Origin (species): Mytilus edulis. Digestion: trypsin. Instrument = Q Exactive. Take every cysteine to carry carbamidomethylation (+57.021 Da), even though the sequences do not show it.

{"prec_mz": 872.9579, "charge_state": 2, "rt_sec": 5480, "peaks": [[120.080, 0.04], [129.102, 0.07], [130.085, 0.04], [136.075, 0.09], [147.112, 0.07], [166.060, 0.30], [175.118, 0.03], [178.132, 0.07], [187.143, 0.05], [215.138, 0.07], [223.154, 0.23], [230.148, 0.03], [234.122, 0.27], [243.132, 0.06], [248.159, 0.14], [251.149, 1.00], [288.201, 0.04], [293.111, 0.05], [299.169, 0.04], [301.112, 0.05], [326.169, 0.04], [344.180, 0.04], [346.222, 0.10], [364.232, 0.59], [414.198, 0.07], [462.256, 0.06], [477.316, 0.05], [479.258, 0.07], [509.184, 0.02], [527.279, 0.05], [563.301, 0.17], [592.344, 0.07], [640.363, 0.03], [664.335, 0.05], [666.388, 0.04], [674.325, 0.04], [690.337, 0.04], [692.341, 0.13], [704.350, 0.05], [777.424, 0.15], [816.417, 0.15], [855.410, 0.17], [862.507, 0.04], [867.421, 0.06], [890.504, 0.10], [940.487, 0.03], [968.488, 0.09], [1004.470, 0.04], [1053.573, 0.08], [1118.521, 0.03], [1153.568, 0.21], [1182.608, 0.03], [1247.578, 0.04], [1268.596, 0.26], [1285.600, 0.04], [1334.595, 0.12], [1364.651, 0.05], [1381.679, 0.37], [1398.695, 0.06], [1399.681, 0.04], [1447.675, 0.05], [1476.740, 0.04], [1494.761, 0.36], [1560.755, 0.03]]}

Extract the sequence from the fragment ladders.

Since the precursor at m/z 872.9579 has charge 2+, its neutral mass is 1743.901 Da.

The y ions, taken from the C-terminus, build up from water plus a proton (19.018):
y1 147.112: +128.094 = K
y2 248.159: +101.047 = T
y4 462.256: +214.097 = perhaps D + V (order unknown)
y5 563.301: +101.045 = T
y6 692.341: +129.040 = E
y7 855.410: +163.069 = Y
y8 968.488: +113.078 = L/I
y10 1153.568: +185.080 = perhaps A + N, or G + Q (order unknown)
y11 1268.596: +115.028 = D
y12 1381.679: +113.083 = L/I
y13 1494.761: +113.082 = L/I
Delta (MH+ - last y): 250.15 = perhaps H + L/I (order unknown)

Series: b; read from: N-terminus; start: a proton (1.007):
b2 251.149: +250.142 = perhaps H + L/I (order unknown)
b3 364.232: +113.083 = L/I
b4 477.316: +113.084 = L/I
b5 592.344: +115.028 = D
b7 777.424: +185.080 = perhaps A + N, or G + Q (order unknown)
b8 890.504: +113.080 = L/I
b9 1053.573: +163.069 = Y
b10 1182.608: +129.035 = E
b12 1398.695: +216.087 = perhaps D + T, or E + S (order unknown)
MH+ less water exceeds the last b ion by 328.20, corresponding to an open gap

b 1398.695 plus y 462.256 differs from the neutral mass plus two protons by 115.04 = D
b 1398.695 plus y 248.159 differs from the neutral mass plus two protons by 99.06 = V

That gives <250.142>LLD<185.080>LYETDVTK; these steps do not settle the rest. L stands for leucine or isoleucine, which have the same mass.

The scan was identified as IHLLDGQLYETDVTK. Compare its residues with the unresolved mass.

The gap of 250.142 is IH, calculated 250.143.
The gap of 185.080 is GQ, calculated 185.080.
Its calculated mass is 1743.904 Da, and the precursor gives 1743.901.

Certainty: 99%
Interpreted peaks:
y1-H2O+ 129.102
y1-NH3+ 130.085
Imm-Y 136.075
y1+ 147.112
a2+ 223.154
y2-H2O+ 230.148
y2+ 248.159
b2+ 251.149
internal YE 293.111
internal GQL 299.169
internal DGQ 301.112
b3-H2O+ 346.222
b3+ 364.232
internal LDGQ 414.198
y4+ 462.256
b4+ 477.316
internal HLLD 479.258
internal YETD 509.184
y5+ 563.301
b5+ 592.344
y6-H2O+ 674.325
y6+ 692.341
b7+ 777.424
y14++ 816.417
y7+ 855.410
a8+ 862.507
b8+ 890.504
y8+ 968.488
b9+ 1053.573
y10+ 1153.568
b10+ 1182.608
y11+ 1268.596
y12-NH3+ 1364.651
y12+ 1381.679
b12+ 1398.695
y13-H2O+ 1476.740
y13+ 1494.761